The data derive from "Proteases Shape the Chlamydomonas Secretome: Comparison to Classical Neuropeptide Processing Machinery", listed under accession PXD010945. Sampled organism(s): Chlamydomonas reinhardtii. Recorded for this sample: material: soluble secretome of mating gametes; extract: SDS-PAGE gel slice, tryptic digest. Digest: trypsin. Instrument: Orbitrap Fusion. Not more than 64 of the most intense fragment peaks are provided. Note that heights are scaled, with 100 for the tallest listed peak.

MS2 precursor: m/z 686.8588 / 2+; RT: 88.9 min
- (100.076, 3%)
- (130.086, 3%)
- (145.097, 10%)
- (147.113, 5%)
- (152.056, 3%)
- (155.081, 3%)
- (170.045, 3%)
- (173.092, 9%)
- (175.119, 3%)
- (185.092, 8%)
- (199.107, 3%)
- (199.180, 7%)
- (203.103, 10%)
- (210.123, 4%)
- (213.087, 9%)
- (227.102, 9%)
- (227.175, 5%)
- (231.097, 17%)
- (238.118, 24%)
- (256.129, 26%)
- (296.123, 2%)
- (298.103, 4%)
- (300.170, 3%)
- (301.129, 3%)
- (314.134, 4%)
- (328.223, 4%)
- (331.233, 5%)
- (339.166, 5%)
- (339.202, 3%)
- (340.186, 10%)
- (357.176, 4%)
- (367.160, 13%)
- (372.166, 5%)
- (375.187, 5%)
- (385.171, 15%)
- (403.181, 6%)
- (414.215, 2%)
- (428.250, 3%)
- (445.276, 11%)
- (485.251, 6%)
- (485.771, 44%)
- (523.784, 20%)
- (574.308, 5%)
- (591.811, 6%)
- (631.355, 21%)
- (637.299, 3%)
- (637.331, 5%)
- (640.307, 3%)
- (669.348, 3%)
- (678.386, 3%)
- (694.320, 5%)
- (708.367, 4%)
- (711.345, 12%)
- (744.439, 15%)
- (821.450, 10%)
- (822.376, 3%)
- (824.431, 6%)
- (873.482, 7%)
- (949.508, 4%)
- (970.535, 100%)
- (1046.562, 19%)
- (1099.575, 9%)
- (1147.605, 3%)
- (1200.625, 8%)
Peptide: ATTEPEIWNAIK
Chance of being right: 99%
Elemental formula: C62H97N15O20; Error: -0.3 ppm; Cleavages seen: 9 of 11; From protein: phosphoenolpyruvate carboxykinase (ATP) (CHLRE_02g141400v5, A8J0N7); Organism: Chlamydomonas reinhardtii
Matched peaks:
- (100.076, 3%) (?)
- (130.086, 3%) (y1-NH3)
- (145.097, 10%) (a2)
- (147.113, 5%) (y1)
- (152.056, 3%) (?)
- (155.081, 3%) (b2-H2O)
- (170.045, 3%) (?)
- (173.092, 9%) (b2)
- (175.119, 3%) (?)
- (185.092, 8%) (TT-H2O internal)
- (199.107, 3%) (EP-CO internal)
- (199.180, 7%) (?)
- (203.103, 10%) (TT internal)
- (210.123, 4%) (?)
- (213.087, 9%) (TE-H2O internal)
- (227.102, 9%) (EP internal)
- (227.175, 5%) (?)
- (231.097, 17%) (TE internal)
- (238.118, 24%) (?)
- (256.129, 26%) (b3-H2O)
- (296.123, 2%) (?)
- (298.103, 4%) (?)
- (300.170, 3%) (IW internal)
- (301.129, 3%) (WN internal)
- (314.134, 4%) (?)
- (328.223, 4%) (?)
- (331.233, 5%) (y3)
- (339.166, 5%) (?)
- (339.202, 3%) (?)
- (340.186, 10%) (PEI internal)
- (357.176, 4%) (?)
- (367.160, 13%) (?)
- (372.166, 5%) (WNA internal)
- (375.187, 5%) (a4)
- (385.171, 15%) (b4-H2O)
- (403.181, 6%) (b4)
- (414.215, 2%) (IWN internal)
- (428.250, 3%) (y4-NH3)
- (445.276, 11%) (y4)
- (485.251, 6%) (IWNA internal)
- (485.771, 44%) (y8 2+)
- (523.784, 20%) (?)
- (574.308, 5%) (?)
- (591.811, 6%) (y10-H2O 2+)
- (631.355, 21%) (y5)
- (637.299, 3%) (?)
- (637.331, 5%) (?)
- (640.307, 3%) (PEIWN internal)
- (669.348, 3%) (?)
- (678.386, 3%) (?)
- (694.320, 5%) (?)
- (708.367, 4%) (?)
- (711.345, 12%) (PEIWNA internal)
- (744.439, 15%) (y6)
- (821.450, 10%) (?)
- (822.376, 3%) (?)
- (824.431, 6%) (?)
- (873.482, 7%) (y7)
- (949.508, 4%) (?)
- (970.535, 100%) (y8)
- (1046.562, 19%) (?)
- (1099.575, 9%) (y9)
- (1147.605, 3%) (?)
- (1200.625, 8%) (y10)